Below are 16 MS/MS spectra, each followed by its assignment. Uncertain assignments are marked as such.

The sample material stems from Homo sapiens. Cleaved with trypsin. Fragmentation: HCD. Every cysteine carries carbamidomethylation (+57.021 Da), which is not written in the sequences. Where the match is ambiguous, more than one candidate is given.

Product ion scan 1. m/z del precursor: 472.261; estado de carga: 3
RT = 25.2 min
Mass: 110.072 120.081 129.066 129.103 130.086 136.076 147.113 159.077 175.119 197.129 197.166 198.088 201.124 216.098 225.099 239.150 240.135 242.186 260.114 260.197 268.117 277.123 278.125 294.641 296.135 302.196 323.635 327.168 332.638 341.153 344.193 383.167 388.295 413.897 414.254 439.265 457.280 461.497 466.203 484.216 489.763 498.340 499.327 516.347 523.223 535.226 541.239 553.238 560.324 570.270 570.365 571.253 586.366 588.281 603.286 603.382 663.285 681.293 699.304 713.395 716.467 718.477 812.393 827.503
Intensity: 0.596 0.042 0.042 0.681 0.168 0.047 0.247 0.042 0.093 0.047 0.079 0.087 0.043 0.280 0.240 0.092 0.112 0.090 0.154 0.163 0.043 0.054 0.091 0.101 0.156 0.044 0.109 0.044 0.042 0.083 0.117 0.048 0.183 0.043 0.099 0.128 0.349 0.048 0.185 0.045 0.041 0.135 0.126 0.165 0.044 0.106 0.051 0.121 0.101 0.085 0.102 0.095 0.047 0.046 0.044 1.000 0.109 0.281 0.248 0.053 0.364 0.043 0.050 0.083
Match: ASHSTSQLSQKLK
Estimated probability: 0.99
Competing matches: nothing close
Fragment assignments: 110.072 = imm H, 129.103 = y1-H2O, 130.086 = y1-NH3, 147.113 = y1, 159.077 = b2, 198.088 = SQ-H2O internal, 201.124 = LS internal, 216.098 = SQ internal, 225.099 = SH internal, 242.186 = y2-H2O, 260.197 = y2, 277.123 = b6-H2O++, 278.125 = b3-H2O, 296.135 = b3, 302.196 = y5++, 341.153 = b7-H2O++, 344.193 = SQK internal, 383.167 = b4, 388.295 = y3, 414.254 = y7-NH3++, 457.280 = y8-H2O++, 466.203 = b5-H2O, 484.216 = b5, 498.340 = y4-H2O, 499.327 = y4-NH3, 516.347 = y4, 553.238 = b6-H2O, 560.324 = y10++, 571.253 = b6, 586.366 = y5-NH3, 603.382 = y5, 681.293 = b7-H2O, 699.304 = b7, 716.467 = y6, 812.393 = b8, 827.503 = y7-NH3

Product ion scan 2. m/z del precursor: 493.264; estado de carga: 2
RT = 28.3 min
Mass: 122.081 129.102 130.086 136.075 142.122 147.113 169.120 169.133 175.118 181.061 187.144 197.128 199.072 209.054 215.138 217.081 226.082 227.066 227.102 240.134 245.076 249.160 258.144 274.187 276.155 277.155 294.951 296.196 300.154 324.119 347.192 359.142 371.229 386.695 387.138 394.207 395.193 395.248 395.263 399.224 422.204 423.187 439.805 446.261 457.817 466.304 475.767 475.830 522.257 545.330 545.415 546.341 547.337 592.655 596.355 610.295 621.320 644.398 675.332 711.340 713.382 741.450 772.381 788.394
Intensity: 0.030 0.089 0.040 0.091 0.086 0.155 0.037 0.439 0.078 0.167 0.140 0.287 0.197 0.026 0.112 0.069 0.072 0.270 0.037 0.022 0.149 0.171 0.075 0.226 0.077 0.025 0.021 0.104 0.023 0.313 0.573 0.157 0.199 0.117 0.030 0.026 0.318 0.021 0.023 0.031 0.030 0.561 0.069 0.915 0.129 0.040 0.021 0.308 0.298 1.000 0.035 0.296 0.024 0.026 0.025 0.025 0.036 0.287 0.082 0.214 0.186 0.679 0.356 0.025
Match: EN(+0.98)PVVVAEK
Estimated probability: 0.99
Competing matches: nothing close
Fragment assignments: 129.102 = y1-H2O, 130.086 = y1-NH3, 147.113 = y1, 169.133 = PV-CO internal, 197.128 = PV internal, 217.081 = a2, 227.066 = b2-H2O, 245.076 = b2, 258.144 = y2-H2O, 276.155 = y2, 296.196 = PVV internal, 300.154 = VAE internal, 324.119 = b3-H2O, 347.192 = y3, 371.229 = y7++, 395.263 = PVVV internal, 399.224 = VVAE internal, 423.187 = b4-H2O, 446.261 = y4, 466.304 = PVVVA internal, 522.257 = b5-H2O, 545.330 = y5, 621.320 = b6-H2O, 644.398 = y6, 741.450 = y7

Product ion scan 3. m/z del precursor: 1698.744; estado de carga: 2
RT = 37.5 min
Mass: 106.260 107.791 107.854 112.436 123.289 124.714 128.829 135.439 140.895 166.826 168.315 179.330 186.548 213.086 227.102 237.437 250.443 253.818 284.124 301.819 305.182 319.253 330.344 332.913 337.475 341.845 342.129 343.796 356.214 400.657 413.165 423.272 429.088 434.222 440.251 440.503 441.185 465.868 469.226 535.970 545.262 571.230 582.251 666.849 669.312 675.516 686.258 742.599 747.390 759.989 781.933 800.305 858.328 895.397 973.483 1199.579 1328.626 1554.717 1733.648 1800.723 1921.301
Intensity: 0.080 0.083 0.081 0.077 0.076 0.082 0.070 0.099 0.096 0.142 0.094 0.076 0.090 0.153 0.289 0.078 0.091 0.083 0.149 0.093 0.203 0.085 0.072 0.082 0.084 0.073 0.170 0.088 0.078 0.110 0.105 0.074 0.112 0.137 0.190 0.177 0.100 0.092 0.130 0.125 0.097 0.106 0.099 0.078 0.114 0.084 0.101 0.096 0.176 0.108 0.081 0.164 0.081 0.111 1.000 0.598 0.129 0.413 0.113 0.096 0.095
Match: ASDPDEAGGPEGSEAVQSGTPEEPEPELEAEASK
Estimated probability: 0.90
Competing matches: nothing close
Fragment assignments: 284.124 = GPE internal, 305.182 = y3, 342.129 = PDE internal, 413.165 = PDEA internal, 434.222 = y4, 469.226 = EPEL internal, 669.312 = PELEAE internal, 686.258 = b7, 747.390 = y7, 800.305 = b9, 973.483 = y9, 1199.579 = y11, 1328.626 = y12, 1554.717 = y14

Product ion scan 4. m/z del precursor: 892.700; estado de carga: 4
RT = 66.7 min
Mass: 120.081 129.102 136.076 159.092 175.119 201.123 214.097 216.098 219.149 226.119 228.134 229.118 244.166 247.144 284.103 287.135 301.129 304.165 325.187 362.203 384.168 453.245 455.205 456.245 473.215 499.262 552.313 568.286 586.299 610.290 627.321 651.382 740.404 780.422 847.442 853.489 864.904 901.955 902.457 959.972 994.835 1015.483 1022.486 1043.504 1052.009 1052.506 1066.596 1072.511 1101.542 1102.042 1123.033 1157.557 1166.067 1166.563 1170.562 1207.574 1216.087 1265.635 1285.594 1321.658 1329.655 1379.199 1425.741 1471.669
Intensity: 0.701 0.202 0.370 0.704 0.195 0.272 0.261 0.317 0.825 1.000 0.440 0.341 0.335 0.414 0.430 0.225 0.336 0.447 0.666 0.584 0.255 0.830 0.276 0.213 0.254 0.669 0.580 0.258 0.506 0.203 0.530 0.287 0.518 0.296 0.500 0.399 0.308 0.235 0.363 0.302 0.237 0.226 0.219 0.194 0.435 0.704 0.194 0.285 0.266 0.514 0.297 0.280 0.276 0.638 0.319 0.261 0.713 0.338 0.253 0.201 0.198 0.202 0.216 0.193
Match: WNTALPQVQVVEVGQDGGTYDKDN(+0.98)VLIQHSGAK
Estimated probability: 0.65
Competing matches: WNTALPQVQVVEVGQ(+0.98)DGGTYDKDNVLIQHSGAK (0.20); WNTALPQVQ(+0.98)VVEVGQDGGTYDKDNVLIQHSGAK (0.10)
Too few site-determining ions to place the modification firmly.
Fragment assignments (first sequence): 129.102 = y1-H2O, 136.076 = imm Y, 159.092 = imm W, 201.123 = y2-NH3, 216.098 = NT internal, 226.119 = PQ internal, 228.134 = QV internal, 229.118 = VE internal, 284.103 = b2-NH3, 287.135 = NTA internal, 301.129 = b2, 325.187 = PQV internal, 362.203 = y4, 384.168 = b3-H2O, 453.245 = PQVQ internal, 455.205 = b4-H2O, 456.245 = QVVE internal, 473.215 = b4, 499.262 = y5, 552.313 = PQVQV internal, 568.286 = b5-H2O, 586.299 = b5, 610.290 = y6-NH3, 627.321 = y6, 651.382 = PQVQVV internal, 740.404 = y7, 853.489 = y8, 902.457 = y17++, 959.972 = y18++, 994.835 = y28+++, 1015.483 = y19-NH3++, 1043.504 = y20-H2O++, 1052.506 = y20++, 1102.042 = y21++, 1157.557 = y22-H2O++, 1166.563 = y22++, 1207.574 = y23-NH3++, 1216.087 = y23++, 1265.635 = y24++, 1329.655 = y25++, 1379.199 = y26++, 1425.741 = y13

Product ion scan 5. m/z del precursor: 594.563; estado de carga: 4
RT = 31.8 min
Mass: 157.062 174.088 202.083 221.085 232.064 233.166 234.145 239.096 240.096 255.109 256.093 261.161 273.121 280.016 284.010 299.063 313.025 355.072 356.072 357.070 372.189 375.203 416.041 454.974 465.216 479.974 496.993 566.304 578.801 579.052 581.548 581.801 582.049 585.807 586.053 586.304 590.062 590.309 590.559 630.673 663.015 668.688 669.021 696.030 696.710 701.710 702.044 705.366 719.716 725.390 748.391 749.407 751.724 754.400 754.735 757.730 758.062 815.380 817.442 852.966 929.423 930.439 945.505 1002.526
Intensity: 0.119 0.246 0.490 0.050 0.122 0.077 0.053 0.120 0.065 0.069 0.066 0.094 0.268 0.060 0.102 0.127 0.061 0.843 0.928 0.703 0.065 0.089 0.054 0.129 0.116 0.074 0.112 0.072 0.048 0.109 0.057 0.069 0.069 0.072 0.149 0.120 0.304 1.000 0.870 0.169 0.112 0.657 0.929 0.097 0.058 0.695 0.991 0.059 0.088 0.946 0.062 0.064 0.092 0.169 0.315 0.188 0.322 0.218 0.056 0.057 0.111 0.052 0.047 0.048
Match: NSAVNGQAHQSVSNRDIIHLSK
Estimated probability: 0.90
Competing matches: nothing close
Fragment assignments: 174.088 = a2, 202.083 = b2, 234.145 = y2, 255.109 = b3-H2O, 256.093 = b3-NH3, 273.121 = b3, 372.189 = b4, 590.062 = prec-H2O++++, 590.309 = prec-NH3++++, 590.559 = prec-NH3++++ iso1, 630.673 = y17+++, 668.688 = y18+++, 669.021 = y18+++ iso1, 701.710 = y19+++, 702.044 = y19+++ iso1, 725.390 = y20+++, 754.400 = y21+++, 754.735 = y21+++ iso1, 817.442 = y14++, 852.966 = y15++, 945.505 = y17++, 1002.526 = y18++

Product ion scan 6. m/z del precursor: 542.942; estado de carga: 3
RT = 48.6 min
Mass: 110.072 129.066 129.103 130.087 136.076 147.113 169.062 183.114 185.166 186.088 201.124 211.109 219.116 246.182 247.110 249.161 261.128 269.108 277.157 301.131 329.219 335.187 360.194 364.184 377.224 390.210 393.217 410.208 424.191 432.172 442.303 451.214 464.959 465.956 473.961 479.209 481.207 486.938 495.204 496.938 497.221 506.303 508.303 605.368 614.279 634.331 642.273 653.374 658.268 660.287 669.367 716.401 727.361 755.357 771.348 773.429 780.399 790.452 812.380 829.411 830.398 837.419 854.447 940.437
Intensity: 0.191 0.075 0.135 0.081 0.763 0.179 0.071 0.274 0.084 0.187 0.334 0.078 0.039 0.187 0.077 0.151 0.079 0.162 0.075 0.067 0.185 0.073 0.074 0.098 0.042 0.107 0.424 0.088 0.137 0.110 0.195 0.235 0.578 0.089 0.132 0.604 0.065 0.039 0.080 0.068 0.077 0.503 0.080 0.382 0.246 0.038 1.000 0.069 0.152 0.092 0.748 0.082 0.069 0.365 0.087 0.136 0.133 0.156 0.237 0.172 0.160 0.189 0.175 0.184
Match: EVMHYLGQYIM(+15.99)VK
Estimated probability: 0.99
Competing matches: nothing close
Fragment assignments: 110.072 = imm H, 129.103 = y1-H2O, 130.087 = y1-NH3, 136.076 = imm Y, 147.113 = y1, 186.088 = GQ internal, 201.124 = a2, 211.109 = b2-H2O, 219.116 = M(+15.99)V-CO internal, 246.182 = y2, 247.110 = M(+15.99)V internal, 249.161 = YL-CO internal, 261.128 = IM(+15.99) internal, 269.108 = MH internal, 277.157 = YL internal, 301.131 = HY internal, 329.219 = y3-CH4SO, 335.187 = y5++, 360.194 = IM(+15.99)V internal, 393.217 = y3, 424.191 = YIM(+15.99) internal, 432.172 = MHY internal, 442.303 = y4-CH4SO, 479.209 = b4-H2O, 497.221 = b4, 506.303 = y4, 605.368 = y5-CH4SO, 634.331 = y10++, 642.273 = b5-H2O, 660.287 = b5, 669.367 = y5, 755.357 = b6-H2O, 780.399 = y6-NH3, 790.452 = y7-CH4SO, 812.380 = b7-H2O, 830.398 = b7, 837.419 = y7-NH3, 854.447 = y7, 940.437 = b8-H2O

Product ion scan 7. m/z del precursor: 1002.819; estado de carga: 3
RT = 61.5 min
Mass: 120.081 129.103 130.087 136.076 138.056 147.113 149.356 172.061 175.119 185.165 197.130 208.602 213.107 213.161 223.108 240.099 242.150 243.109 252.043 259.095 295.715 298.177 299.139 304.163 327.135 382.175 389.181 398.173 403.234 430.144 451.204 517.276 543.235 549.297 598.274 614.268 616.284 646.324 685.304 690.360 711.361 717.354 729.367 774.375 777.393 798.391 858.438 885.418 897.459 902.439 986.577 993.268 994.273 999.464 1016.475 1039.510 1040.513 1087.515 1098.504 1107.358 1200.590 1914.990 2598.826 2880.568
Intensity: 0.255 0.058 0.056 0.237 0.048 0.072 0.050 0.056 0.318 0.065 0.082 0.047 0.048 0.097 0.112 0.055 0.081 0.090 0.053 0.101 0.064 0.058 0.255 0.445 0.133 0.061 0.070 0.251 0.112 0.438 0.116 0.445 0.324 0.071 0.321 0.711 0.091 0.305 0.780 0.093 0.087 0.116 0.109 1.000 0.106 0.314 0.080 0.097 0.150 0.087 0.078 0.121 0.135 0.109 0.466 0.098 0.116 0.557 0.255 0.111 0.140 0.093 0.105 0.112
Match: SYFAFLQTVTGSGMSEVIANQGAENVER via the M+1 peak
Estimated probability: 0.90
Competing matches: nothing close
Fragment assignments: 120.081 = imm F, 136.076 = imm Y, 175.119 = y1, 185.165 = VI-CO internal, 213.161 = VI internal, 223.108 = a2, 242.150 = LQ internal, 243.109 = NQ internal, 304.163 = y2, 398.173 = b3, 403.234 = y3, 451.204 = b4-H2O, 517.276 = y4, 598.274 = b5-H2O, 616.284 = b5, 646.324 = y5, 711.361 = b6-H2O, 717.354 = y6, 729.367 = b6, 774.375 = y7, 885.418 = y8-NH3, 902.439 = y8, 999.464 = y9-NH3, 1016.475 = y9, 1039.510 = b9-H2O, 1040.513 = b9-NH3, 1087.515 = y10, 1200.590 = y11

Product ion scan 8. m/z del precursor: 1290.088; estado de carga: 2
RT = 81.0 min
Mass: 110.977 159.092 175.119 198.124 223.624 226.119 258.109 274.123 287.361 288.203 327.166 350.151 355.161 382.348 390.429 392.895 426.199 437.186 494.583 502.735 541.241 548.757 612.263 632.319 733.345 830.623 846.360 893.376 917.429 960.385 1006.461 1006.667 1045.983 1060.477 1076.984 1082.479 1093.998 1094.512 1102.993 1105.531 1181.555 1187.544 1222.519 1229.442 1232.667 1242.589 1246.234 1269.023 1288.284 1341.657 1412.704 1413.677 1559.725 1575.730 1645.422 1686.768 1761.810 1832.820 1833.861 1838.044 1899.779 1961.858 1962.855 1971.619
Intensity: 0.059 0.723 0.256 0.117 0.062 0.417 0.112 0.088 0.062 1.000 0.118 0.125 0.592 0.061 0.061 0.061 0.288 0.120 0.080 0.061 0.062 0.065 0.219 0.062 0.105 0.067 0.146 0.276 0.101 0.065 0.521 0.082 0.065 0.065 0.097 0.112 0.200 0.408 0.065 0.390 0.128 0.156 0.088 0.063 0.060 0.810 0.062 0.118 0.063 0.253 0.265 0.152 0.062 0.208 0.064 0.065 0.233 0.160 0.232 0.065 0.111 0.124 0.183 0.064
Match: (+43.01)-YWPQEAGEYAVHVLCNSEDIR
Estimated probability: 0.99
Competing matches: nothing close
Fragment assignments: 159.092 = imm W, 175.119 = y1, 198.124 = PQ-CO internal, 226.119 = PQ internal, 258.109 = QE internal, 274.123 = LC internal, 288.203 = y2, 355.161 = PQE internal, 426.199 = PQEA internal, 541.241 = WPQE internal, 612.263 = PQEAGE internal, 733.345 = y6, 893.376 = y7, 1006.461 = y8, 1105.531 = y9, 1242.589 = y10, 1341.657 = y11, 1412.704 = y12, 1761.810 = y15

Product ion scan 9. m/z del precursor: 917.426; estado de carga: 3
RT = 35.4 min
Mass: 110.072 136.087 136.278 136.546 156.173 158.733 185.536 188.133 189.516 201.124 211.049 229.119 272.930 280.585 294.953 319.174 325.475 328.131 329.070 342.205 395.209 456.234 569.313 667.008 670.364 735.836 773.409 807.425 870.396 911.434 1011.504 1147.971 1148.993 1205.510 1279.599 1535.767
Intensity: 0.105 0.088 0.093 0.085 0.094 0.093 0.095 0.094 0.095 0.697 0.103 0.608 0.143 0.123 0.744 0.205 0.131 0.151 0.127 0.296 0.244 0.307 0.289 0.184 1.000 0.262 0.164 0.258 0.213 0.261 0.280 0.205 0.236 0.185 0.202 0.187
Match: DILIGHERDDDNSEEGFHTIHSGR via the M+1 peak
Estimated probability: 0.90
Competing matches: nothing close
Fragment assignments: 110.072 = imm H, 201.124 = a2, 229.119 = b2, 319.174 = y3, 342.205 = b3, 395.209 = y7-H2O++, 456.234 = y4, 569.313 = y5, 670.364 = y6, 735.836 = y13++, 807.425 = y7, 1011.504 = y9, 1279.599 = b11

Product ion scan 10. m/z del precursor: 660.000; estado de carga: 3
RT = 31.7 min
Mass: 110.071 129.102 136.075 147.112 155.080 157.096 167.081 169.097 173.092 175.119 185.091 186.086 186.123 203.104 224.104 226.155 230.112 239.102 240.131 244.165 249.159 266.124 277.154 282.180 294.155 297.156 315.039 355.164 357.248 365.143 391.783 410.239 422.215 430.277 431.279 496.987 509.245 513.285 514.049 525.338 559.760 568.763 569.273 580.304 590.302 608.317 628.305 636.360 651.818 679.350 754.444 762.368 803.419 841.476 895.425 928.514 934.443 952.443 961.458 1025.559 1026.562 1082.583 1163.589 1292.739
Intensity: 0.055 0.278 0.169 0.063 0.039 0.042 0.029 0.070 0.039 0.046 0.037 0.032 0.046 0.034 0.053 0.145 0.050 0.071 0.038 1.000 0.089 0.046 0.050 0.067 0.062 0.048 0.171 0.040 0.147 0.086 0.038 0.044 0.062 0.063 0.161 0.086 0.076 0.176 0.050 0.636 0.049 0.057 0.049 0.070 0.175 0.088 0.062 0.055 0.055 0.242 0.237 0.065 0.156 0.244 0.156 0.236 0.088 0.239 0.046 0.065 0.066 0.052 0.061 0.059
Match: GVHQSVATDGPSSTQPALPK via the M+1 peak
Estimated probability: 0.90
Competing matches: nothing close
Fragment assignments: 110.071 = imm H, 129.102 = a2, 147.112 = y1, 155.080 = GP internal, 157.096 = b2, 167.081 = PS-H2O internal, 169.097 = PA internal, 173.092 = AT internal, 185.091 = PS internal, 226.155 = y2-H2O, 230.112 = TQ internal, 244.165 = y2, 266.124 = HQ internal, 282.180 = PAL internal, 294.155 = b3, 297.156 = QPA internal, 357.248 = y3, 410.239 = QPAL internal, 422.215 = b4, 509.245 = b5, 513.285 = y10++, 525.338 = y5, 559.760 = b12-H2O++, 568.763 = b12++, 590.302 = b6-H2O, 608.317 = b6, 679.350 = b7, 754.444 = y7, 841.476 = y8, 895.425 = b9, 928.514 = y9, 934.443 = b10-H2O, 952.443 = b10, 1025.559 = y10, 1026.562 = y10 iso1, 1082.583 = y11

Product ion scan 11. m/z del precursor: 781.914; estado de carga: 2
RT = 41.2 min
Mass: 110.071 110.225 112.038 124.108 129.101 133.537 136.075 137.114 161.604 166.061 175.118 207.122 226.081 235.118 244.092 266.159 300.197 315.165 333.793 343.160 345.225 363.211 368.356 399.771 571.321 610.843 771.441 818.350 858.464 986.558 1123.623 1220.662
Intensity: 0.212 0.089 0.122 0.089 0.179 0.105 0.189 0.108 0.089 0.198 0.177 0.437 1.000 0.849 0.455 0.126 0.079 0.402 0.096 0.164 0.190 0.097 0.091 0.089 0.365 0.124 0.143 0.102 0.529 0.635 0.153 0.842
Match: (+42.01)-SNVPHKSSLPEGIR
Estimated probability: 0.99
Competing matches: nothing close
Fragment assignments: 110.071 = imm H, 175.118 = y1, 207.122 = PH-CO internal, 226.081 = b2-H2O, 235.118 = PH internal, 244.092 = b2, 266.159 = HK internal, 315.165 = a3, 343.160 = b3, 345.225 = y3, 363.211 = PHK internal, 571.321 = y5, 610.843 = y11++, 771.441 = y7, 858.464 = y8, 986.558 = y9, 1123.623 = y10, 1220.662 = y11

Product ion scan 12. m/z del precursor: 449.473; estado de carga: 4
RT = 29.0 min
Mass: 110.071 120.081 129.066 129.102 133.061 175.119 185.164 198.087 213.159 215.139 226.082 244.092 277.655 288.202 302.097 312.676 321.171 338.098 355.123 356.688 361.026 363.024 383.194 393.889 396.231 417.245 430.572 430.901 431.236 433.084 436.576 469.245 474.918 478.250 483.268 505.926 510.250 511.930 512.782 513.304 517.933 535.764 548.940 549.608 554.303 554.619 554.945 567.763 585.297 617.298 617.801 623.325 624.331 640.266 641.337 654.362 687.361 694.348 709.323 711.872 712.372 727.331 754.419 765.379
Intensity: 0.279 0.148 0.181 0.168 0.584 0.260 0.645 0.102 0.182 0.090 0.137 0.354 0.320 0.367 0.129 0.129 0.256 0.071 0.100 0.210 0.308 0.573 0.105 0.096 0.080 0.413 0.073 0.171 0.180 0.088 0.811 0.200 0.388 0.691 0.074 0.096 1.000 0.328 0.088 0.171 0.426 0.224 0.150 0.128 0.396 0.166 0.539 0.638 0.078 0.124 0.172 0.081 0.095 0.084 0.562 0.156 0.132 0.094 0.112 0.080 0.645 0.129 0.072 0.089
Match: N(+0.98)QEDQRPTIASHELR
Estimated probability: 0.65
Competing matches: NQ(+0.98)EDQRPTIASHELR (0.30)
Too few site-determining ions to place the modification firmly.
Fragment assignments (first sequence): 110.071 = imm H, 175.119 = y1, 226.082 = b2-H2O, 244.092 = b2, 277.655 = y4++, 288.202 = y2, 321.171 = y5++, 355.123 = b3-H2O, 356.688 = y6++, 393.889 = y10+++, 417.245 = y3, 436.576 = y11+++, 474.918 = y12+++, 483.268 = QRPT internal, 517.933 = y13+++, 554.303 = y4, 623.325 = y5-H2O, 641.337 = y5, 654.362 = y11++, 711.872 = y12++, 712.372 = y6

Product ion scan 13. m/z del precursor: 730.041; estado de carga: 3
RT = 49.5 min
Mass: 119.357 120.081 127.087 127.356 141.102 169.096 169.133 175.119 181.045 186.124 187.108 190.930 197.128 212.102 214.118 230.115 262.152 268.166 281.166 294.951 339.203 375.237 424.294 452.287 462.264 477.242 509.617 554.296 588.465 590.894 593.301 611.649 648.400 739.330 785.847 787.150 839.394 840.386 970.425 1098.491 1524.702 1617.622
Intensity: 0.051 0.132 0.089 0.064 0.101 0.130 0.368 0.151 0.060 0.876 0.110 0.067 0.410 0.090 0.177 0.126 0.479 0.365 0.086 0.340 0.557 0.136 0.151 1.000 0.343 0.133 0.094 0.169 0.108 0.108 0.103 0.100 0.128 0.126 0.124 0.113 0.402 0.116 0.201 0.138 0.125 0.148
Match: NVPVAALPVTQQMTEM(+15.99)SISR
Estimated probability: 0.85
Competing matches: nothing close
Fragment assignments: 175.119 = y1, 186.124 = a2, 214.118 = b2, 262.152 = y2, 268.166 = PVA internal, 339.203 = PVAA internal, 375.237 = y3, 452.287 = PVAAL internal, 462.264 = y4, 554.296 = PVTQQ internal, 839.394 = y7, 970.425 = y8, 1098.491 = y9

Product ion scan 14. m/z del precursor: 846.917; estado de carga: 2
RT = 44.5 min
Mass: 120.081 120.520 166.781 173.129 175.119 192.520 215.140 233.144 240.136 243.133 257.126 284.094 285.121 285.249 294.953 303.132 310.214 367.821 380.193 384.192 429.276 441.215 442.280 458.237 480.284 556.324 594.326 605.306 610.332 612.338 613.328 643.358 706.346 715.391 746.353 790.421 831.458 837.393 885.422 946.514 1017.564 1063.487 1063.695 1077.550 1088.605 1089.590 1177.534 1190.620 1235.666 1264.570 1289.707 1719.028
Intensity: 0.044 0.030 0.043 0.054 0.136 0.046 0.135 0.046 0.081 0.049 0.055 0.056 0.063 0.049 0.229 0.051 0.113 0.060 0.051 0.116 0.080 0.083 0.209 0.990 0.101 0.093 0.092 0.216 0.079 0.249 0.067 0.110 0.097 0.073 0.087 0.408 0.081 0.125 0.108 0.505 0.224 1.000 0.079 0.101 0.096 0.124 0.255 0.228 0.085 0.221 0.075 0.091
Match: AQ(+0.98)QEFAAGVFSNPAVR
Estimated probability: 0.45
Competing matches: AQQEFAAGVFSNPAVR via the M+1 peak (0.30); AQQ(+0.98)EFAAGVFSNPAVR (0.10)
Fragment assignments (first sequence): 120.081 = imm F, 175.119 = y1, 442.280 = y4, 556.324 = y5, 643.358 = y6, 790.421 = y7, 885.422 = b9-H2O, 946.514 = y9, 1017.564 = y10, 1088.605 = y11, 1235.666 = y12
Looks chimeric with: LTITSNPEMTFPGER, charge 2, m/z 846.92; its peaks: 215.140 = b2, 429.276 = b4, 458.237 = y4, 605.306 = y5, 837.393 = y7, 1177.534 = y10, 1264.570 = y11

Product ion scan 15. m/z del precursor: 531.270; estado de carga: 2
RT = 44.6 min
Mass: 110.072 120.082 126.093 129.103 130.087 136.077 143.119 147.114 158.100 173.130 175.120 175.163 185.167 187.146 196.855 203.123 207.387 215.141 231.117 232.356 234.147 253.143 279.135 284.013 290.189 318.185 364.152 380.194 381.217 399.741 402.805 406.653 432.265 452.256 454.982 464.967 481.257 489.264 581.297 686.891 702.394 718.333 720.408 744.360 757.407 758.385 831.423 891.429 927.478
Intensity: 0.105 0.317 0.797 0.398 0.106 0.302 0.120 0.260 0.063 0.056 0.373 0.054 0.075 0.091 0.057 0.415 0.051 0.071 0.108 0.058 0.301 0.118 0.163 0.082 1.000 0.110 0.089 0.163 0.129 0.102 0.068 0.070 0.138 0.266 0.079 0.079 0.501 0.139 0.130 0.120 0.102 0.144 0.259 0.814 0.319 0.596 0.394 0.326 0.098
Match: (+42.01)-KFYEAFSK
Estimated probability: 0.85
Competing matches: nothing close
Fragment assignments: 120.082 = imm F, 129.103 = y1-H2O, 130.087 = y1-NH3, 136.077 = imm Y, 143.119 = a1, 147.114 = y1, 234.147 = y2, 290.189 = a2, 318.185 = b2, 364.152 = YEA internal, 381.217 = y3, 452.256 = y4, 481.257 = b3, 581.297 = y5, 744.360 = y6, 891.429 = y7

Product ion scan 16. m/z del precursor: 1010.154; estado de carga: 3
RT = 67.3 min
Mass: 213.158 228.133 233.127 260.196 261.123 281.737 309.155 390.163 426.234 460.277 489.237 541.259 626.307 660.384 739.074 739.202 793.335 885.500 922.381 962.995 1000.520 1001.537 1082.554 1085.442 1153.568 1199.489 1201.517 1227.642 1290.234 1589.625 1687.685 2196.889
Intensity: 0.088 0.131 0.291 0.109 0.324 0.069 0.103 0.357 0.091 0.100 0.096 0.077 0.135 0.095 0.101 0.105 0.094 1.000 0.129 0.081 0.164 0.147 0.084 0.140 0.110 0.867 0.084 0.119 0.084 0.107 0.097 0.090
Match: TDREYQEYNPYEVLNLDPGATVAEIK via the M+1 peak
Estimated probability: 0.90
Competing matches: nothing close
Fragment assignments: 213.158 = VL internal, 228.133 = LN internal, 233.127 = PY-CO internal, 260.196 = y2, 261.123 = PY internal, 390.163 = PYE internal, 426.234 = PGATV internal, 460.277 = y4, 660.384 = y6, 793.335 = b6, 885.500 = y9, 922.381 = b7, 962.995 = y18-H2O++, 1000.520 = y10, 1085.442 = b8, 1199.489 = b9, 1227.642 = y12, 1687.685 = b13